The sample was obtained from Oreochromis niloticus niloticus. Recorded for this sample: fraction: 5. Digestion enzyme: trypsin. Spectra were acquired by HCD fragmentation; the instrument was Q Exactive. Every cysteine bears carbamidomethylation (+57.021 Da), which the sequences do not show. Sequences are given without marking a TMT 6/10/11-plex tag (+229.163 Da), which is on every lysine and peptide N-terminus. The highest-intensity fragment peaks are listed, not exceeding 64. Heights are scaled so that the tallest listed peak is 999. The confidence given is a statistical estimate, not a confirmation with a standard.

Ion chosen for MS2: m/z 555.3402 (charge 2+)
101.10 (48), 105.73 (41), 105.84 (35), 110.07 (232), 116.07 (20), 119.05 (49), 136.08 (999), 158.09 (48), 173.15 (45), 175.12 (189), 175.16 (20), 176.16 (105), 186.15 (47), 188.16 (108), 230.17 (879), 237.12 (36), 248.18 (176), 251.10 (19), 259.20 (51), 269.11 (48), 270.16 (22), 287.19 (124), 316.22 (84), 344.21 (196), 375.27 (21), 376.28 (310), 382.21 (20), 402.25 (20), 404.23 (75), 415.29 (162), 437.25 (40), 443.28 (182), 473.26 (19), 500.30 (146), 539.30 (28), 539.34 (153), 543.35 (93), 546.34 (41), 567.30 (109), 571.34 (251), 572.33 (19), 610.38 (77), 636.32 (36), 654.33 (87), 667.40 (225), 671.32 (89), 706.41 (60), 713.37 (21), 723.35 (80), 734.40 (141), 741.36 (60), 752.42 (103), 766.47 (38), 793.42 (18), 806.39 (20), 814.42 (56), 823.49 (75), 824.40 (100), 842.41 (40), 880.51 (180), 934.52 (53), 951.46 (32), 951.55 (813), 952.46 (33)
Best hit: GGVGAYK (secure)
Mods: only the fixed ones
Molecular formula: C45[13C]8H86N10[15N]2O13
Precursor error: +1.1 ppm
Precursor neutral mass: 1108.666 Da
What each peak is:
mz,ion
376.28,y(1) +K
539.34,y(2) +Y
610.38,y(3) +A
667.40,y(4) +G
766.47,y(5) +V
823.49,y(6) +G
287.19,b(1) +G
344.21,b(2) +G
443.28,b(3) +V
500.30,b(4) +G
571.34,b(5) +A
734.40,b(6) +Y
259.20,a(1)
316.22,a(2)
415.29,a(3)
543.35,a(5)
706.41,a(6)
546.34,parent-18^2+
136.08,Y immonium
230.17,cleaved tag